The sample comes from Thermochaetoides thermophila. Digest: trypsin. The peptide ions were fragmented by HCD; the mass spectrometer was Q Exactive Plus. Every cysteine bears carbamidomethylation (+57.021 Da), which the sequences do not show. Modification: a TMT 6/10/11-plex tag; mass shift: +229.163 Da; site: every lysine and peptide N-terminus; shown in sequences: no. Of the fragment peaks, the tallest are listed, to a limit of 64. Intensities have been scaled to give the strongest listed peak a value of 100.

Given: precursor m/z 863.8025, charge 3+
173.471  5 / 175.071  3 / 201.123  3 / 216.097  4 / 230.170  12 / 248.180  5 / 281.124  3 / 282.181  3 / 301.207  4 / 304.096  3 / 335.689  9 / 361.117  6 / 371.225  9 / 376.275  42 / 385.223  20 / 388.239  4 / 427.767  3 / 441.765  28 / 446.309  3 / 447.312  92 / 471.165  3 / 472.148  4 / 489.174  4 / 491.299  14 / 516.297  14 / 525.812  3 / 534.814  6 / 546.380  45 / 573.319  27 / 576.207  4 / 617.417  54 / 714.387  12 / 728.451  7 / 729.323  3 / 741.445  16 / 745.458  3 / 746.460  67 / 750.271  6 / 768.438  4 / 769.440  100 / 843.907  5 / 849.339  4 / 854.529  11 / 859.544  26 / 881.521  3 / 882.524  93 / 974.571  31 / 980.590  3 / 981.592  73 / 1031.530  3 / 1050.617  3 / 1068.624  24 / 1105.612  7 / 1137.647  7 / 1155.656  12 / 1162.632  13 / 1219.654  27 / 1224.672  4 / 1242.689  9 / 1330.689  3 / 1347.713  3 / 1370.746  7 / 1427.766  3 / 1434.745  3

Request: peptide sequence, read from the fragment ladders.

For precursor m/z 863.8025 and charge 3+: neutral mass 2588.386 Da.

From a start of water plus a proton (19.018), the y ions read from the C-terminal end:
y1 376.275: +357.257 = K(+229.16)
y2 447.312: +71.037 = A
y3 546.380: +99.068 = V
y4 617.417: +71.037 = A
y5 746.460: +129.043 = E
y6 859.544: +113.084 = L/I
y7 974.571: +115.027 = D
y8 1105.612: +131.041 = M
y9 1162.632: +57.020 = G
y10 1219.654: +57.022 = G
y11 1347.713: +128.059 = Q
y12 1434.745: +87.032 = S
Going from the last y ion to the whole peptide (MH+): 1154.65 = residues left unassigned

Reading from the N-terminal end, the b series starts at a proton (1.007):
b1 301.207: +300.200 = A with the terminal +229.16
b2 388.239: +87.032 = S
b3 516.297: +128.058 = Q
b4 573.319: +57.022 = G
b6 769.440: +196.121 = possibly P + V
b7 882.524: +113.084 = L/I
b8 981.592: +99.068 = V
b9 1068.624: +87.032 = S
b10 1155.656: +87.032 = S
b11 1242.689: +87.033 = S
b12 1370.746: +128.057 = Q
b13 1427.766: +57.020 = G

The steps fix ASQG<196.121>LVSSSQGGMDLEAVAK, where a mass stands for residues that they leave open. Read L as L or I.

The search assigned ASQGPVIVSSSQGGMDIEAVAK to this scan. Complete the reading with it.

- PV: calculated 196.121, observed 196.121
The whole peptide comes to 2588.389 Da, against 2588.386 measured.

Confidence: secure, 99%
Labelled peaks: 175.071 = internal-SS; 216.097 = internal-SQ; 230.170 = intact tag; 301.207 = b1; 304.096 = internal-GMD; 361.117 = internal-GGMD; 376.275 = y1; 388.239 = b2; 447.312 = y2; 516.297 = b3; 546.380 = y3; 573.319 = b4; 617.417 = y4; 728.451 = y5-H2O; 741.445 = a6; 746.460 = y5; 769.440 = b6; 854.529 = a7; 859.544 = y6; 882.524 = b7; 974.571 = y7; 981.592 = b8; 1050.617 = b9-H2O; 1068.624 = b9; 1105.612 = y8; 1137.647 = b10-H2O; 1155.656 = b10; 1162.632 = y9; 1219.654 = y10; 1224.672 = b11-H2O; 1242.689 = b11; 1330.689 = y11-NH3; 1347.713 = y11; 1370.746 = b12; 1427.766 = b13; 1434.745 = y12